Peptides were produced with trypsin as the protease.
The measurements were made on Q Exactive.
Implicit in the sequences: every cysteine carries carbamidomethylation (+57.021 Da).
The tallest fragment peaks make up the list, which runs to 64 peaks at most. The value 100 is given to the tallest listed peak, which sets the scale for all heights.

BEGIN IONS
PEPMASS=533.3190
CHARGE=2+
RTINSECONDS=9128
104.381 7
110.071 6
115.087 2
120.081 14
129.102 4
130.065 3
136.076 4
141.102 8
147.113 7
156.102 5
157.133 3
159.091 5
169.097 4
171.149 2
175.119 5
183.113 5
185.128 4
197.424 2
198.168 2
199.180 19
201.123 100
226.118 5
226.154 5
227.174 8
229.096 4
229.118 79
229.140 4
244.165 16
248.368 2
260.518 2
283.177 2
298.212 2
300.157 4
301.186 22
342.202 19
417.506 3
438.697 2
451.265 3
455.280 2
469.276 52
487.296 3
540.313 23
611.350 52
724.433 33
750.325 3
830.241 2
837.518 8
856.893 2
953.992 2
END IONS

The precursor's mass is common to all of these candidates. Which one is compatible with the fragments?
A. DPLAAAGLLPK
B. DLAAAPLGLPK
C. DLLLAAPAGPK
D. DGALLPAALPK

Answer: C
Matched ions (b and y): 2 for A, 5 for B, 11 for C and 2 for D.

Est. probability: 0.99
Ions assigned: 129.102 y1-18, 141.102 internal-AP-28, 147.113 y1, 157.133 internal-LA-28, 169.097 internal-AP, 185.128 internal-LA, 199.180 internal-LL-28, 201.123 a2, 226.118 internal-PAG, 226.154 y2-18, 227.174 internal-LL, 229.118 b2, 244.165 y2, 283.177 y3-18, 298.212 internal-LLA, 301.186 y3, 342.202 b3, 455.280 b4, 469.276 y5, 540.313 y6, 611.350 y7, 724.433 y8, 837.518 y9